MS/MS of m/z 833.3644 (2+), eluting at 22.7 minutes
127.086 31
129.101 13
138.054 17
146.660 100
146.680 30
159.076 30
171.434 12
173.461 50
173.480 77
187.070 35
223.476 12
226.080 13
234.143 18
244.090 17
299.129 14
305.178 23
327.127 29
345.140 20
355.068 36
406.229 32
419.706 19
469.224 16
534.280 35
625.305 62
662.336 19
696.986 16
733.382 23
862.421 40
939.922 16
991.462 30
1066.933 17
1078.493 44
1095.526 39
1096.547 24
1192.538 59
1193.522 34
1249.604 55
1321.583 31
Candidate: DAGTENSEEAQQTASK (0.99)
Modifications: none
Molecular formula: C64H104N20O32
Calculated mass: 1664.7126 Da
Precursor error: +1.0 ppm
Matched intensity: 43%
Bond coverage: 13 of 15
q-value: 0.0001
Peak assignments:
234.143: y2
305.178: y3
406.229: y4
534.280: y5
662.336: y6
733.382: y7
862.421: y8
991.462: y9
1078.493: y10
1192.538: y11
1321.583: y12
187.070: b2
244.090: b3
345.140: b4
129.101: y1-H2O
226.080: b3-H2O
327.127: b4-H2O
159.076: a2

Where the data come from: Taxon: Labeo rohita. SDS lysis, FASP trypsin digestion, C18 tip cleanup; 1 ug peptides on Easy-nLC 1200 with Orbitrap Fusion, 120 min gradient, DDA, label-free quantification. Conditions of this sample: material: intestine tissue; treatment: vehicle (PBS injection); time: 48 hours post infection. Cleavage enzyme: trypsin. Precursors were fragmented using HCD; instrument: Orbitrap Fusion.